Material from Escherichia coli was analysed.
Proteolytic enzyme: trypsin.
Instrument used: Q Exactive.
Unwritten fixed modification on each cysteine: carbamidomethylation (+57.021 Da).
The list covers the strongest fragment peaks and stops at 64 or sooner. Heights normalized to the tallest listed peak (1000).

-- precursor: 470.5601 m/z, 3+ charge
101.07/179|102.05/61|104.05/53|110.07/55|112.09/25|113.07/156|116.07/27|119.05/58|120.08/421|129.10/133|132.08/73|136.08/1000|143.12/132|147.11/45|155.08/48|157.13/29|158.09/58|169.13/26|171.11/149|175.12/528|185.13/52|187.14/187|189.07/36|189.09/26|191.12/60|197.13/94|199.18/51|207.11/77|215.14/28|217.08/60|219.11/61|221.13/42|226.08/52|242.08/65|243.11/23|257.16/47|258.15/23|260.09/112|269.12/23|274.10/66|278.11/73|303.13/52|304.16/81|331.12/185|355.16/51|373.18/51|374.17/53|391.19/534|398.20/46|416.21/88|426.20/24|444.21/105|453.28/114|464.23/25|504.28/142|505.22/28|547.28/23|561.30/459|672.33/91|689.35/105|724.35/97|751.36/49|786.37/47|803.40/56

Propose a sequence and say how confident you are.
IGSDAYNQGLSER [high]

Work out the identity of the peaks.
175.12: y1+, 304.16: y2+, 391.19: y3+, 504.28: y4+, 561.30: y5+, 689.35: y6+, 803.40: y7+, 171.11: b2+, 258.15: b3+, 444.21: b5+, 158.09: y1-NH3+, 374.17: y3-NH3+, 672.33: y6-NH3+, 786.37: y7-NH3+, 355.16: b4-H2O+, 426.20: b5-H2O+, 143.12: a2+, 416.21: a5+, 189.09: SE-CO internal, 217.08: SE internal, 242.08: GSD-H2O internal, 243.11: NQ internal, 260.09: GSD internal, 274.10: SDA internal, 278.11: YN internal, 331.12: GSDA internal, 101.07: imm Q, 102.05: imm E, 112.09: imm R-NH3, 136.08: imm Y

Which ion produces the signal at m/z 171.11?
m/z 171.11 represents b2+, namely the first 2 residues (IG), charge 1+.

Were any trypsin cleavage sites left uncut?
Count: 0.

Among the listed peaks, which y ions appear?
y1, y2, y3, y4, y5, y6 and y7.

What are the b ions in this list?
b2, b3 and b5.